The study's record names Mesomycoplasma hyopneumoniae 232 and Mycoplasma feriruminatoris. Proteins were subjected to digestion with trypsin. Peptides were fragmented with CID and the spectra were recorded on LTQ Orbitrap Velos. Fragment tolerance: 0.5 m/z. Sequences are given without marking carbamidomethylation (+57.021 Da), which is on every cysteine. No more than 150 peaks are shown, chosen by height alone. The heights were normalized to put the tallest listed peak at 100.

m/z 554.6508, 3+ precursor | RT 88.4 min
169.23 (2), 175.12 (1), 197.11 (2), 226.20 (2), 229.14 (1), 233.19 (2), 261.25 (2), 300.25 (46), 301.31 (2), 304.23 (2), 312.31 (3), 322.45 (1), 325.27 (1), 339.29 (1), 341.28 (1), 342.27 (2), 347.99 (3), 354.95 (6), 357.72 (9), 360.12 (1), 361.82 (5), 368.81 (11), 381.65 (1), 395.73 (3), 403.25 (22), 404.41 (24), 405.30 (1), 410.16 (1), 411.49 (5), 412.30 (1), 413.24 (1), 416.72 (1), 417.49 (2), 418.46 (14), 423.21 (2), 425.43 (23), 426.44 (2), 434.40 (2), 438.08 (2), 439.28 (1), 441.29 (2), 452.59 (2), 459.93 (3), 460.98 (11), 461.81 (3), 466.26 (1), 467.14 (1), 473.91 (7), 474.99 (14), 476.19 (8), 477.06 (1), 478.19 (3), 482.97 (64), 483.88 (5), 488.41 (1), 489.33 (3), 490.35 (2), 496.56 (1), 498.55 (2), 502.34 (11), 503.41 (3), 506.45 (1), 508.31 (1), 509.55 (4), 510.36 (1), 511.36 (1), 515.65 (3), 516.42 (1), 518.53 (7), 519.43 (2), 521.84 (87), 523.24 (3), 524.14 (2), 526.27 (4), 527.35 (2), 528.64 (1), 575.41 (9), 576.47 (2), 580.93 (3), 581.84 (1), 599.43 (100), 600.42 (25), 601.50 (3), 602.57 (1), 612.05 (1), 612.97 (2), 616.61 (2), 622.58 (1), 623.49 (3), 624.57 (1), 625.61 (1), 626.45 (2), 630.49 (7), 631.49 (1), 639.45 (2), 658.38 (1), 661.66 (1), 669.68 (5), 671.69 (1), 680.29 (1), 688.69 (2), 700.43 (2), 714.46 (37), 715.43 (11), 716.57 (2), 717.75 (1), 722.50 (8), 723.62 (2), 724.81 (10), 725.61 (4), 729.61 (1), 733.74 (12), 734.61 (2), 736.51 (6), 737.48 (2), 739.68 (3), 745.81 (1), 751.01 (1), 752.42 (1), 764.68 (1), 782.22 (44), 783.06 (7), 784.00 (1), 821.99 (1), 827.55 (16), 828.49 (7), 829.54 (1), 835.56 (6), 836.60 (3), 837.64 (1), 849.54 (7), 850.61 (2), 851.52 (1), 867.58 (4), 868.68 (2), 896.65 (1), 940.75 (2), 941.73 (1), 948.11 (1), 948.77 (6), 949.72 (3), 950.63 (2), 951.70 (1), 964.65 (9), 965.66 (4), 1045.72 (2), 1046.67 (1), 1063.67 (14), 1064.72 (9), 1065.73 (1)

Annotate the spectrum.
y5 at 599.43; y13+++ at 521.84; y5++ at 300.25; y13++ at 782.22; y6 at 714.46; y5 13C at 600.42; y3 at 403.25; y7 at 827.55; b8++ at 474.99; b7++ at 418.46; b9 at 1063.67; y12++ at 733.74; y6 13C at 715.43; y4 at 502.34; y6++ at 357.72; b9 13C at 1064.72; b5 at 575.41; b6 at 722.50; y7 13C at 828.49; b11++ at 630.49; b8 at 948.77; b7 at 835.56; b6++ at 361.82; y11++ at 669.68; b7 13C at 836.60; b10++ at 580.93; b8 13C at 949.72; y4 13C at 503.41; y10++ at 612.97; b6 13C at 723.62; a2 at 169.23; y8 at 940.75; b5 13C at 576.47; y8 13C at 941.73

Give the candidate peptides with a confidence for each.
* VPQLHFLLDPVVER (high)